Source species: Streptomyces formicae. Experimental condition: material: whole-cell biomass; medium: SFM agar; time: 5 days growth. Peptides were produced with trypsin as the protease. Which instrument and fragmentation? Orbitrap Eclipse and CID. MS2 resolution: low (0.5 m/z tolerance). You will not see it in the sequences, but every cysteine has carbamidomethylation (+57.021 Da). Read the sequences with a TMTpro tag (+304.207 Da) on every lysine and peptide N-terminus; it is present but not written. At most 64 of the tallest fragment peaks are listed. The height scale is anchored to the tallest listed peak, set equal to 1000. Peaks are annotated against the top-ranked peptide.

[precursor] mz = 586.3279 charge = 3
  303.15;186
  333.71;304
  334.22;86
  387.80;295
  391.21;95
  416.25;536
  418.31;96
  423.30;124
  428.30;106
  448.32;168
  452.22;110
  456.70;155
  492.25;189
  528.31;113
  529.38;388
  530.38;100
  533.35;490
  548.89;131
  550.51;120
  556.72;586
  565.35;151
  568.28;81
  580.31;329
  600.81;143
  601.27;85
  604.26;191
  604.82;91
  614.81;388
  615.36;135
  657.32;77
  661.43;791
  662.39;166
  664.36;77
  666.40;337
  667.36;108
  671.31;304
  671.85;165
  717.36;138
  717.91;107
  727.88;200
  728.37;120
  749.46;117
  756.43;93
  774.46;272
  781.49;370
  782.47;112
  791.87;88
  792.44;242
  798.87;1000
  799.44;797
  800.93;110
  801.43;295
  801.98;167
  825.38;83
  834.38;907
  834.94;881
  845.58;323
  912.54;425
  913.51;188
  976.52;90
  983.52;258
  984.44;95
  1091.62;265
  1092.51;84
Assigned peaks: 303.15 y3, 333.71 y6++, 391.21 y7++, 416.25 y4, 418.31 b1, 456.70 y8++, 492.25 y9++, 529.38 y5, 530.38 y5 13C, 533.35 b2, 548.89 y10++, 580.31 precursor-H2O+++, 614.81 b8++, 661.43 b3, 662.39 b3 13C, 666.40 y6, 667.36 y6 13C, 671.31 b9++, 727.88 b10++, 756.43 b11++ or b4-H2O, 774.46 b4, 781.49 y7, 782.47 y7 13C, 791.87 b12++, 845.58 b5, 912.54 y8, 913.51 y8 13C, 976.52 b6, 983.52 y9, 984.44 y9 13C, 1091.62 b7, 1092.51 b7 13C
Match: LDQLAMDHLLGAR (prob. 0.99)
Mods: only the fixed ones
Elemental formula: C70[13C]7H130N20[15N]2O22S
Monoisotopic mass: 1755.9626 Da
Precursor mass error: -0.4 ppm
Matched intensity: 50%
Protein: Xylose isomerase (xylA, A0A291Q1V4)
Protein positions: 375-387
Protein's organism: Streptomyces formicae
Precursor neutral mass: 1755.962 Da